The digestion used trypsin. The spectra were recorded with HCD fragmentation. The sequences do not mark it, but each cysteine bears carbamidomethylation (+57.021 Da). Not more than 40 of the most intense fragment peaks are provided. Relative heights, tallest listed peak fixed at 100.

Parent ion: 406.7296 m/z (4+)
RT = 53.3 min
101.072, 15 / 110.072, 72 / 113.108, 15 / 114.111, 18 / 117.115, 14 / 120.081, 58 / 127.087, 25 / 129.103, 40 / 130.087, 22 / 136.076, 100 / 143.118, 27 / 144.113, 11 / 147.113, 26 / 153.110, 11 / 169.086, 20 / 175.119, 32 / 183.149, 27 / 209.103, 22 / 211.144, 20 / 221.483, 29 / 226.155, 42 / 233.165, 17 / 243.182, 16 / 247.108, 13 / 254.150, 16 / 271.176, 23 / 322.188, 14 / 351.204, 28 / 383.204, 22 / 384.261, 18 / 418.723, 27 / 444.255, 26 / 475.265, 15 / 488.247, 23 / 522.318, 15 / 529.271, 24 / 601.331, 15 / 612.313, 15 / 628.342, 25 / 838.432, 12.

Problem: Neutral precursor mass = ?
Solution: 1622.889 Da, found by subtracting 1.00728 from the m/z and multiplying the difference by 4.

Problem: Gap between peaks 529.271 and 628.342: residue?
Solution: The interval measures 99.071 and matches valine (V), residue mass 99.068.

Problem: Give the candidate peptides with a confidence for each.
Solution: (+43.01)-KVIQYLAHVASSHK
Estimated probability: 98%

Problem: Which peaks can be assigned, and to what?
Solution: 101.07 Q immonium, 110.07 H immonium, 127.09 b2-H2O^2, 129.10 y1-H2O, 130.09 y1-NH3, 136.08 Y immonium, 144.11 a1, 147.11 y1, 209.10 int. AH, 243.18 a2, 254.15 b2-NH3, 271.18 b2, 322.19 int. LAH, 383.20 y7^2, 384.26 b3, 418.72 y8^2, 475.27 y9^2, 529.27 y5, 612.31 y11-NH3^2, 628.34 y6

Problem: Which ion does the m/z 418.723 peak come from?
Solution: That's y8^2 at m/z 418.723, in other words the last 8 residues (AHVASSHK), charge 2+.

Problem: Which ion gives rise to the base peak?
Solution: What appears at m/z 136.076 is Y immonium, namely the immonium ion of tyrosine.

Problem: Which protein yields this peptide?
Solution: Myosin-10 (MYH10, P35580), residues 190 to 203.